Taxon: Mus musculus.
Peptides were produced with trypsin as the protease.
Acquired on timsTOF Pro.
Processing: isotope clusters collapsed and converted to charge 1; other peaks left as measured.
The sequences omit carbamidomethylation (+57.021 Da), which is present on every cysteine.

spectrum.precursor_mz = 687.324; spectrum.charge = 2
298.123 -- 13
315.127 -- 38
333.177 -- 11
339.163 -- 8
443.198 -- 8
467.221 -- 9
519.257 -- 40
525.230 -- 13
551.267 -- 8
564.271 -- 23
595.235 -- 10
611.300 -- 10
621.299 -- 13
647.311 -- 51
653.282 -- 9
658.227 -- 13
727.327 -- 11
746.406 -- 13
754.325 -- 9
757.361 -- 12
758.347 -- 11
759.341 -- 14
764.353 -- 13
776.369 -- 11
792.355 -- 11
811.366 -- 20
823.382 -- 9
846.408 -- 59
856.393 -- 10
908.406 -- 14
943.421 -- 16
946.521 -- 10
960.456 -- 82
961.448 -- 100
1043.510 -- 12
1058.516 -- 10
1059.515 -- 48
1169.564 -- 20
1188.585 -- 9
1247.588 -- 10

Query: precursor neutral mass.
Take the m/z, subtract 1.00728, multiply what remains by 2, and you get 1372.633 Da.

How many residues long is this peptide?
12 amino acid residues.

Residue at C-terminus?
K = lysine.

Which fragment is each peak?
y3 +ADK 333.177; y4 +W 519.257; y5 +Q 647.311; y7 +AQ 846.408; y8 +N 960.456; y9 +V 1059.515; b3 +DAQ 315.127; b7 727.327; y6-H2O 757.361; y6-NH3 758.347; y8-NH3 943.421; y10-H2O 1169.564; y11-NH3++ 621.299

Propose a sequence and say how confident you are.
  DAQVNAQQWADK	almost certain

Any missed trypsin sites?
Zero.

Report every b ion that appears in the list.
b3 and b7.

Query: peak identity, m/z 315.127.
Ion b3 is the peak at m/z 315.127: the first 3 residues (DAQ), charge 1+.

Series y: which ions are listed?
y3, y4, y5, y7, y8 and y9.